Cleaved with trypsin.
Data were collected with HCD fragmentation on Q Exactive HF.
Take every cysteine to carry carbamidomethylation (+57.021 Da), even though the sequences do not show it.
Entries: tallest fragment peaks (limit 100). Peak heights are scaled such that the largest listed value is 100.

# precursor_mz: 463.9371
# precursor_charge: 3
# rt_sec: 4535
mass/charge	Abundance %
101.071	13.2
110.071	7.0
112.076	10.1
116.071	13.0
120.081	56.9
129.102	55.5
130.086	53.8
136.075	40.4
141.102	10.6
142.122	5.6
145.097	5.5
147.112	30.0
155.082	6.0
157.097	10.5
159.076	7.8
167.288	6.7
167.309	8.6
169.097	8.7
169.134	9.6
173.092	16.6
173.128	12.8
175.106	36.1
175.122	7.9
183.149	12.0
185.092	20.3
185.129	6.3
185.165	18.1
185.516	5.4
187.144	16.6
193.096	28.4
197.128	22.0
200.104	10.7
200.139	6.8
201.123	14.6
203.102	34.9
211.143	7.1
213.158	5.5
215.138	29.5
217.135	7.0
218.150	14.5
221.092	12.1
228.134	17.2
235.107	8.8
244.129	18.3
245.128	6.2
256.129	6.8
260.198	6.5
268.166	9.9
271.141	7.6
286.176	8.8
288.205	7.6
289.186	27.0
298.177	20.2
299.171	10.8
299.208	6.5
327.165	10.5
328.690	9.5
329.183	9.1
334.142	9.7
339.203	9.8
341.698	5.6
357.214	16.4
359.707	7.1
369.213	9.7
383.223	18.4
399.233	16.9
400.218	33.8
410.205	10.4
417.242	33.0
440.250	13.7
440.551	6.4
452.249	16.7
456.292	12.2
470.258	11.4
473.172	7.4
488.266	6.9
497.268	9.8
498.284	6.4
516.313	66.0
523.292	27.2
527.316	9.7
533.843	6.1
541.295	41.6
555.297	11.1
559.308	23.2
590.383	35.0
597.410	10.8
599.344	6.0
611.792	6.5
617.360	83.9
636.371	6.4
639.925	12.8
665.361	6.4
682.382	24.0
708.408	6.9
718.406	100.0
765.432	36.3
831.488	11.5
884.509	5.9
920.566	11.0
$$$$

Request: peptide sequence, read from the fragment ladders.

The neutral mass of the precursor (m/z 463.9371, 3+) is 1388.789 Da.

y ladder (C-terminus first), start = water + proton (19.018):
y1 147.112: +128.094 = K
y2 218.150: +71.038 = A
y3 289.186: +71.036 = A
y5 516.313: +227.127 = maybe A + R, or L/I + N, or Q + V; order not shown
y6 617.360: +101.047 = T
y7 718.406: +101.046 = T
y8 831.488: +113.082 = L/I
MH+ minus the last y ion: 558.31 = an unresolved gap

b series read N-terminus first; origin at a proton (1.007):
b2 203.102: +202.095 = maybe A + M, or T + T; order not shown
b? 488.266: +285.164 = maybe V + W; order not shown
b? 559.308: +71.042 = A

From these steps alone: [202.095][285.164]ALTT[227.127]AAK. Each L may be isoleucine.

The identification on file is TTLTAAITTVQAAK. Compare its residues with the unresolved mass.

The gap of 202.095 is TT, calculated 202.095.
The gap of 285.164 is LTA, calculated 285.169.
The gap of 227.127 is VQ, calculated 227.127.
Calculated mass 1388.787 Da; observed 1388.789 Da.

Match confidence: near certain
Fragment annotation: y1 (147.112), y2 (218.150), y3 (289.186), y3 2+ (145.097), y5 (516.313), y6 (617.360), y7 (718.406), y7 2+ (359.707), y8 (831.488), b2 (203.102), b5 (488.266), b6 (559.308), y1-H2O (129.102), y1-NH3 (130.086), y2-H2O (200.139), y2-NH3 (201.123), y4-H2O (399.233), y4-NH3 (400.218), y6-H2O (599.344), y9-H2O (884.509), b2-H2O (185.092), b3-H2O (298.177), b5-H2O (470.258), b6-H2O (541.295), a2 (175.106), internal-TA-H2O (155.082), internal-TA (173.092), internal-AI (185.129), internal-TL-CO (187.144), internal-TL-H2O (197.128), internal-QA (200.104), internal-TL (215.138), internal-VQ (228.134), internal-TAA (244.129), internal-LTA-H2O (268.166), internal-QAA (271.141), internal-LTA (286.176), internal-VQA (299.171), internal-TVQ (329.183), internal-LTAA (357.214), imm. Q (101.071)